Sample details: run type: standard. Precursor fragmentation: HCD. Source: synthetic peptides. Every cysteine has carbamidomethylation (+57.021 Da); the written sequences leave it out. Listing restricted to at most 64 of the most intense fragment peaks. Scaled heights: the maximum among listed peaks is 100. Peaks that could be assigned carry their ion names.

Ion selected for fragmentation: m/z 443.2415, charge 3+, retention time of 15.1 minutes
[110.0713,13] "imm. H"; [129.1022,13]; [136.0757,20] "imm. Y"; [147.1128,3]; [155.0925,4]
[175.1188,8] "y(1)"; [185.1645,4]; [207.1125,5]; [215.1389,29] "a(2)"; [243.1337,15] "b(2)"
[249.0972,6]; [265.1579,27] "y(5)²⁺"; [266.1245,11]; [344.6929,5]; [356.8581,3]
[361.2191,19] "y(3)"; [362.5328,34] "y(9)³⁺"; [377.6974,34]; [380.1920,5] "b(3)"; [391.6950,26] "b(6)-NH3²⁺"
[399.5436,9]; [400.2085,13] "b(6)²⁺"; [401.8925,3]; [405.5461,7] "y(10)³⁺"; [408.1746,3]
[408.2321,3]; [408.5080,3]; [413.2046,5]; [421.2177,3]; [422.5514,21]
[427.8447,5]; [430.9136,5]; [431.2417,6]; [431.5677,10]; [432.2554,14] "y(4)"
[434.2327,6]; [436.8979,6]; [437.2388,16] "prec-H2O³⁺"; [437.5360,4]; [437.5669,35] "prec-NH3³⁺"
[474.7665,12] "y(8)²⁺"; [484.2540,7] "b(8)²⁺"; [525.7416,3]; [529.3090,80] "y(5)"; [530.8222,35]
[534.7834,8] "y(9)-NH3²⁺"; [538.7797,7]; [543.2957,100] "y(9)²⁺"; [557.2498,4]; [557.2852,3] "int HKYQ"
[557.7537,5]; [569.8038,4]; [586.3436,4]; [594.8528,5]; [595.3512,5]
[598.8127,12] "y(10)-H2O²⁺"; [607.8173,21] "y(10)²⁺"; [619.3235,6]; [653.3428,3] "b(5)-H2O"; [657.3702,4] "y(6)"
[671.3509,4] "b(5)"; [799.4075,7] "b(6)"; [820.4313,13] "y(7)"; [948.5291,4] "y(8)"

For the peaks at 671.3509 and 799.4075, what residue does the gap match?
The difference is 128.0566, which corresponds to glutamine (Q), residue mass 128.0586.

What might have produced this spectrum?
1. LEHKYQPASVR (confidence 99%)